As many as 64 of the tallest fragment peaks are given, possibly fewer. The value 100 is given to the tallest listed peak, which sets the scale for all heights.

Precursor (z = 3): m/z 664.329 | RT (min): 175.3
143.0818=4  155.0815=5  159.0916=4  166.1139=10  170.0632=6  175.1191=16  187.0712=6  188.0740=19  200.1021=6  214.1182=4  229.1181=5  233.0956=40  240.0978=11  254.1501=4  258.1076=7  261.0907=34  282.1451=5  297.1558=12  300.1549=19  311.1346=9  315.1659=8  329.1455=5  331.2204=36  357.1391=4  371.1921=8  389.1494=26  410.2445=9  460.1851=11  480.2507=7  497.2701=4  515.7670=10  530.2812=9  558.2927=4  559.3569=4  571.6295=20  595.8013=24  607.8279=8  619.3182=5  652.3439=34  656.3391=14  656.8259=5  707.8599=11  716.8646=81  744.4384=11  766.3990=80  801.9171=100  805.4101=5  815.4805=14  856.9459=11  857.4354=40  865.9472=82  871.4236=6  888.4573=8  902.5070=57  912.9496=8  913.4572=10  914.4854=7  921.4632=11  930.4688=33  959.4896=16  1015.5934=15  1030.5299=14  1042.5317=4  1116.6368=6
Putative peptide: MEQAVELMQETLAADRR
ID confidence: 99%
Formula: C81H139N25O29S2
Matched intensity: 70%
Backbone bonds with an ion: 10 of 16
Identified fragments: 801.92 is y14^2, 865.95 is y15^2, 716.86 is y12^2, 766.40 is y13^2, 857.44 is y15-17^2, 233.10 is a2, 331.22 is y2, 652.34 is y11^2, 261.09 is b2, 930.47 is y16^2, 389.15 is b3, 595.80 is y10^2, 300.15 is int AVE, 175.12 is y1, 240.10 is int EQ-18, 707.86 is y12-18^2, 856.95 is y15-18^2, 921.46 is y16-18^2, 460.19 is b4, 166.11 is y2^2, 530.28 is y9^2, 311.13 is int EQA-18, 371.19 is int LAAD, 258.11 is int EQ, 187.07 is int AD, 200.10 is int QA, 282.15 is int AVE-18, 329.15 is int EQA, 229.12 is int VE, 143.08 is int AA, 1042.53 is y9-17

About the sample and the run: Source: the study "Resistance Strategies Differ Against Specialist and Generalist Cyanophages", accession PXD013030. Conditions of this sample: organism: Synechococcus; treatment: cyanophage infection. The digestion used trypsin. Instrument = Q Exactive; fragmentation = HCD.